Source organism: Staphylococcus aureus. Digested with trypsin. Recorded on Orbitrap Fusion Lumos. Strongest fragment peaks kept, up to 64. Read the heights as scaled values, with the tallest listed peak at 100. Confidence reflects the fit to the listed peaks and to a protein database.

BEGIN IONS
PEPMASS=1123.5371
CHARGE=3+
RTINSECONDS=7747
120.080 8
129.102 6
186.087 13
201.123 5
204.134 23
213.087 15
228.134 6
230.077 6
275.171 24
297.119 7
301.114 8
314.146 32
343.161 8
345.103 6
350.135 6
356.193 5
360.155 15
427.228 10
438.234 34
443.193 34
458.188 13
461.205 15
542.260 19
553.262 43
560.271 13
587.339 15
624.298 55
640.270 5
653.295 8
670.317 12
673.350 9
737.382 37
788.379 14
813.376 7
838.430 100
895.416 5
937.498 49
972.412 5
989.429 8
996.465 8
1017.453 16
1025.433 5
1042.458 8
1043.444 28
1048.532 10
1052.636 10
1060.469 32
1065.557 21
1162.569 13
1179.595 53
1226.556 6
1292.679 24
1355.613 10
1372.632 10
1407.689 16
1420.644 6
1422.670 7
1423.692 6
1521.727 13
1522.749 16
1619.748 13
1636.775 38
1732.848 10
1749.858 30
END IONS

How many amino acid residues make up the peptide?
Residue count: 31.

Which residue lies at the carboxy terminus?
Lysine, written K.

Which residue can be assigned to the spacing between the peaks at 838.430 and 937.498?
It works out to 99.068, which fits valine (V) (residue mass 99.068).

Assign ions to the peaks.
838.43,y8+
624.30,y6+
1179.60,y11+
937.50,y9+
553.26,y5+
1636.78,y15+
737.38,y7+
438.23,y4+
1060.47,b10+
314.15,b3+
1749.86,y16+
1043.44,b10-NH3+
1292.68,y12+
275.17,y3+
204.13,y2+
1065.56,y10+
461.21,internal PDFT
360.16,internal PDF
213.09,internal PD
186.09,b2+
560.27,internal PDFTV
458.19,internal LDND
1162.57,y11-NH3+
670.32,b6+
1048.53,y10-NH3+
427.23,b4+
120.08,immonium F
1042.46,b10-H2O+
989.43,b9+
653.30,b6-NH3+
301.11,internal NEG
343.16,internal LDN
297.12,b3-NH3+
345.10,internal DND
230.08,internal DN
129.10,y1-H2O+
350.14,internal ADY
228.13,internal IN
201.12,internal TV
356.19,internal QIN
972.41,b9-NH3+

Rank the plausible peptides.
1. GQQINEGDFAPDFTVLDNDLNQVTLADYAGK: 0.99

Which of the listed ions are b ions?
b2, b3, b4, b6, b9 and b10.